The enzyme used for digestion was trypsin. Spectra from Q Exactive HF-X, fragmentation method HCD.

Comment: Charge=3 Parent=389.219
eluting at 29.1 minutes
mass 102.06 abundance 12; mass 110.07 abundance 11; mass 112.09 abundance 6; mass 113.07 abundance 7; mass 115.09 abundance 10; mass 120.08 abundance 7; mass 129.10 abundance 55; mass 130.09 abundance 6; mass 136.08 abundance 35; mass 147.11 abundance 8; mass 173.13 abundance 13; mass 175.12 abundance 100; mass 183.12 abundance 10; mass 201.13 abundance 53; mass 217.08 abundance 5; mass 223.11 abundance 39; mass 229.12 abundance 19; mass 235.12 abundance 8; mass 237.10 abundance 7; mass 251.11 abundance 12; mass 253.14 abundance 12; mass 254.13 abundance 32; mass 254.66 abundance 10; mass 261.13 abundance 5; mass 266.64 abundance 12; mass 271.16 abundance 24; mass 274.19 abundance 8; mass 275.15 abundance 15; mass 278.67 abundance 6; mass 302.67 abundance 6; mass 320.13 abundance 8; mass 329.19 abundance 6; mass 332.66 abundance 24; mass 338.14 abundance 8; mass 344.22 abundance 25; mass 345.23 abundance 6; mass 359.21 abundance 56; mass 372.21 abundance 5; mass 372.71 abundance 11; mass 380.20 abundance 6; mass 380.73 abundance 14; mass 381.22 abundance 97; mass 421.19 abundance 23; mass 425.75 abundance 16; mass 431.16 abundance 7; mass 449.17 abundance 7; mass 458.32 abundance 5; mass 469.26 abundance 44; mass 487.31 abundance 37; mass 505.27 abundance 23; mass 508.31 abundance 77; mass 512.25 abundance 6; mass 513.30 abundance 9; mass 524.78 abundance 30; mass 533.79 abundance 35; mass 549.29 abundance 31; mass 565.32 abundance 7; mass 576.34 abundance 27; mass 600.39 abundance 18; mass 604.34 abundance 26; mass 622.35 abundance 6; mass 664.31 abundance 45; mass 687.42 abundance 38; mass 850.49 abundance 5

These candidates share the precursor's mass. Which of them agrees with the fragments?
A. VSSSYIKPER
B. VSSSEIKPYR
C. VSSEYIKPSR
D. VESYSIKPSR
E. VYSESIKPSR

Answer D: VESYSIKPSR.

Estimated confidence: 0.99
Assigned peaks: 102.06 (Imm-E) | 112.09 (Imm-R-NH3) | 136.08 (Imm-Y) | 175.12 (y1) | 201.13 (a2) | 229.12 (b2) | 320.13 (SYS-H2O internal) | 338.14 (SYS internal) | 344.22 (y6++) | 359.21 (y3) | 425.75 (y7++) | 469.26 (y8++) | 487.31 (y4) | 524.78 (y9-H2O++) | 533.79 (y9++) | 600.39 (y5) | 687.42 (y6) | 850.49 (y7)